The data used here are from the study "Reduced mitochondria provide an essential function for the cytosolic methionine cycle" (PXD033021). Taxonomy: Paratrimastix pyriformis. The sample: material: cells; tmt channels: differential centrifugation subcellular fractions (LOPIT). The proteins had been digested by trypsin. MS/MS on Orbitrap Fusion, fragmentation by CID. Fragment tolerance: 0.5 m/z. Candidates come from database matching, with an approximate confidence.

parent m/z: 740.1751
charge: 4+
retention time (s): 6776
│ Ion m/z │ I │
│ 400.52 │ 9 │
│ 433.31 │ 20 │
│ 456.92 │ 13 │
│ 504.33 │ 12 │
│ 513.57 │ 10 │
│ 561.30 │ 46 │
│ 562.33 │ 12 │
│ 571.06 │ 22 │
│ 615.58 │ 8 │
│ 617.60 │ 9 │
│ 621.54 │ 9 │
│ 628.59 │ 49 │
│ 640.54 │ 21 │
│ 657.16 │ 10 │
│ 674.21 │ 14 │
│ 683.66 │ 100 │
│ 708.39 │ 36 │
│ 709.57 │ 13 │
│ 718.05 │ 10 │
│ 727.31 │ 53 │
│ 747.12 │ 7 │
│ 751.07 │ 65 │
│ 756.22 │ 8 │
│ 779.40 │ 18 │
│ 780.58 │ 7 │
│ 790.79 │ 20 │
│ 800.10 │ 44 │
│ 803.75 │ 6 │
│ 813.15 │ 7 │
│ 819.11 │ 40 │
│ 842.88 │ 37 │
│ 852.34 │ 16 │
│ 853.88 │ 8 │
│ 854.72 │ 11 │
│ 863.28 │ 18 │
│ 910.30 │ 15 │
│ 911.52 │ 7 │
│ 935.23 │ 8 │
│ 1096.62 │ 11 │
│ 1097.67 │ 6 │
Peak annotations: 433.31 = y2 +GK(+229.16), 504.33 = y3 +A, 561.30 = y4 +G, 708.39 = y5 +F, 779.40 = y6 +A, 1096.62 = y9 +GEM, 852.34 = y15²⁺, 400.52 = b3²⁺ +(+229.16)-K(+229.16)VL, 456.92 = b4²⁺ +L, 513.57 = b5²⁺ +I, 571.06 = b6²⁺ +D, 628.59 = b7²⁺ +D, 657.16 = b8²⁺ +G, 756.22 = b10²⁺ +PT, 863.28 = b12²⁺ +LT, 621.54 = b13³⁺ +H, 640.54 = b14³⁺ +G, 683.66 = b15³⁺ +E, 727.31 = b16³⁺ +M, 751.07 = b17³⁺ +A, 800.10 = b18³⁺ +F, 819.11 = b19³⁺ +G, 853.88 = b12-H2O²⁺, 842.88 = b20³⁺ or y15-H2O²⁺, 562.33 = y4 13C, 709.57 = y5 13C, 780.58 = y6 13C, 1097.67 = y9 13C
Leading candidate: (+229.16)-K(+229.16)VLLIDDGPTLTHGEMAFGAGK(+229.16) 0.99
Calculated mass: 2956.6664 Da
Bonds covered: 16 of 21
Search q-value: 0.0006
Protein match: Cobalamin synthesis protein P47K (PAPYR_6463, A0ABQ8UME8)
Neutral mass: 2956.671 Da